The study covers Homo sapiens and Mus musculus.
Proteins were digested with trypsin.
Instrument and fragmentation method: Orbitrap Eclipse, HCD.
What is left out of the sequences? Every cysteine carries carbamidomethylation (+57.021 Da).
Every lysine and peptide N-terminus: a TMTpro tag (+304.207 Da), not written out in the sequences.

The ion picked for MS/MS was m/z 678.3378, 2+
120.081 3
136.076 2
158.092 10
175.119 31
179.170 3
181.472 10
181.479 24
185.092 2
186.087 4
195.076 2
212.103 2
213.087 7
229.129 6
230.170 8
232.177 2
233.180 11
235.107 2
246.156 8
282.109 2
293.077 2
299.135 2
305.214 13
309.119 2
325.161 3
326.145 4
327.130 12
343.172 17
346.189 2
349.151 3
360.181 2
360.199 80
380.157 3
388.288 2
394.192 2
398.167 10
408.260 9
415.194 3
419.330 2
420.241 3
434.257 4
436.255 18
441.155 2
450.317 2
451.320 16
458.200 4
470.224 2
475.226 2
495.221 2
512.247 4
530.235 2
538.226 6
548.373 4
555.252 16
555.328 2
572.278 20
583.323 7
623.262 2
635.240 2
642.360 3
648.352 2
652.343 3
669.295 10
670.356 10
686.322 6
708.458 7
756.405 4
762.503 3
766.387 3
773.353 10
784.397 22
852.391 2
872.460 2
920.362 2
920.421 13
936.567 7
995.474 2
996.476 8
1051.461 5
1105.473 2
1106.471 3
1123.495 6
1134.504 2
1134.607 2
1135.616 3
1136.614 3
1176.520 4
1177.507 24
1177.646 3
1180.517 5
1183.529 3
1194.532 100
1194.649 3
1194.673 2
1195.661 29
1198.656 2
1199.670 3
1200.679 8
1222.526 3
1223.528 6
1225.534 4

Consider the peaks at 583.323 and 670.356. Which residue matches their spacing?
The match is serine (S): gap 87.033, residue mass 87.032.

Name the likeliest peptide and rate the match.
{"MFSNPDNAR": 0.99}

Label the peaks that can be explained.
y1 175.12
y2 246.16
y3 360.20
y4 475.23
y5 572.28
y6 686.32
y7 773.35
y8 920.42
b1 436.26
b2 583.32
b3 670.36
b4 784.40
b6 996.48
y1-NH3 158.09
y2-NH3 229.13
y3-NH3 343.17
y4-NH3 458.20
y5-NH3 555.25
y6-NH3 669.30
b3-H2O 652.34
b4-H2O 766.39
a1 408.26
a2 555.33
a3 642.36
a4 756.41
int(PD-CO) 185.09
int(NA) 186.09
int(NP) 212.10
int(PD) 213.09
int(FS) 235.11
int(SNP) 299.14
int(NPD) 327.13
int(FSN) 349.15
int(PDNA) 398.17
Imm-F 120.08
intact tag 305.21

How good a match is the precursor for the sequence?
The error is -1.0 ppm, given a calculated m/z of 678.3385.